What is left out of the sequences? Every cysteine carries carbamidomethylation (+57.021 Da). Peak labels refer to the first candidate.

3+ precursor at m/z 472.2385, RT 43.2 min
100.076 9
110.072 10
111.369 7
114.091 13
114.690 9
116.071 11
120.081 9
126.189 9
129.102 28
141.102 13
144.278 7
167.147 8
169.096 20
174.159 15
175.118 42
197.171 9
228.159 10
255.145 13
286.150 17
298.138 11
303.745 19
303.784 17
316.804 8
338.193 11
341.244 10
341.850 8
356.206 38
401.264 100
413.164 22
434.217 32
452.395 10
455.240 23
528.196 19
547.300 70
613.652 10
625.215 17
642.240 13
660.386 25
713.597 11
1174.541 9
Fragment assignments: y1 +R 175.118, y3 +MQ 434.217, y4 +I 547.300, y5 +I 660.386, b2 +PA 169.096, b3 +E 298.138, b4 +D 413.164, b5 +D 528.196, b6 +N 642.240, y2-NH3 286.150, b6-NH3 625.215, a2 141.102
Candidate sequences:
* PAEDDNIIIMQR: almost certain, 99%
Chemical formula: C59H99N17O21S; Calculated mass: 1413.6922 Da; Precursor error: +1.0 ppm; Intensity explained: 41%; Bonds covered: 9 of 11; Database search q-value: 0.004; Observed mass: 1413.694 Da; Residues the ladder does not order: P1-A2, M10-Q11

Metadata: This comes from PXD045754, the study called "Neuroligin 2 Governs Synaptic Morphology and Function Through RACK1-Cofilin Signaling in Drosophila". Sample origin: Drosophila melanogaster. Recorded for this sample: extract: affinity pull-down. The digestion used trypsin. The fragmentation method was HCD, and the measurements were made on Q Exactive.